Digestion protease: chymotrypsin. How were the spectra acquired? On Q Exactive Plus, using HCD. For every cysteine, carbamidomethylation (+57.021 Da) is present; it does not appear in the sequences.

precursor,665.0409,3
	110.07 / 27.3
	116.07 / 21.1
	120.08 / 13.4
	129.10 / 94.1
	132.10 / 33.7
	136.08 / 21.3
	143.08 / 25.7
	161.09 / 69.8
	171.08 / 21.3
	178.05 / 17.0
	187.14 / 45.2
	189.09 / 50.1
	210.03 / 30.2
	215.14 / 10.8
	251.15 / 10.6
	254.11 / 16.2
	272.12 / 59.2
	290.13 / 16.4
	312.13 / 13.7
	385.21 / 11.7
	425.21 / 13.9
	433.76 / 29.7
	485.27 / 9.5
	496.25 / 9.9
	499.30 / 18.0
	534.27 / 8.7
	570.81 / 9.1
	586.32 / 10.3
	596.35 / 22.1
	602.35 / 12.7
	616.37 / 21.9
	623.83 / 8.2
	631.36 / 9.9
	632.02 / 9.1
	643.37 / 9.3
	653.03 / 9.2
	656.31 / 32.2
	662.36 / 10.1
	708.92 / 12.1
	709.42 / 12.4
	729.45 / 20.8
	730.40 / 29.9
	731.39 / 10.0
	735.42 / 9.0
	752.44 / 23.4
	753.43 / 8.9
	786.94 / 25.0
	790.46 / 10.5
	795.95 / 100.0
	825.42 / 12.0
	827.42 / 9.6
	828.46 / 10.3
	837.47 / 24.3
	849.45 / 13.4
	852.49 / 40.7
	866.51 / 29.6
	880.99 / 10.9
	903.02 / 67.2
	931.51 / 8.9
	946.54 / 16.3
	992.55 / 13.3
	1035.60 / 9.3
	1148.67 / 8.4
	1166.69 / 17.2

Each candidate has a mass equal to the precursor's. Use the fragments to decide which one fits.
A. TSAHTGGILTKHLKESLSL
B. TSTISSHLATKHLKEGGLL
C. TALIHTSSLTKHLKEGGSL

The peptide is TSTISSHLATKHLKEGGLL (B).

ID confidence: near certain
Fragment assignments: 795.95: y15^2+; 161.09: a2; 903.02: y17^2+; 272.12: b3-H2O; 189.09: b2; 187.14: internal TI-CO; 852.49: y16^2+; 132.10: y1; 433.76: y8^2+; 866.51: y8; 110.07: Imm-H; 786.94: y15-H2O^2+; 752.44: y14^2+; 616.37: y6; 171.08: b2-H2O; 729.45: y7; 1166.69: y11; 290.13: b3; 946.54: y18^2+; 425.21: internal ISSH; 312.13: internal SSH; 602.35: y17^3+; 709.42: y13^2+ M+1; 708.92: y13^2+; 385.21: b4-H2O; 215.14: internal TI; 251.15: internal HL; 631.36: y18^3+; 827.42: b8; 753.43: b14^2+; 931.51: b18^2+; 623.83: b12-H2O^2+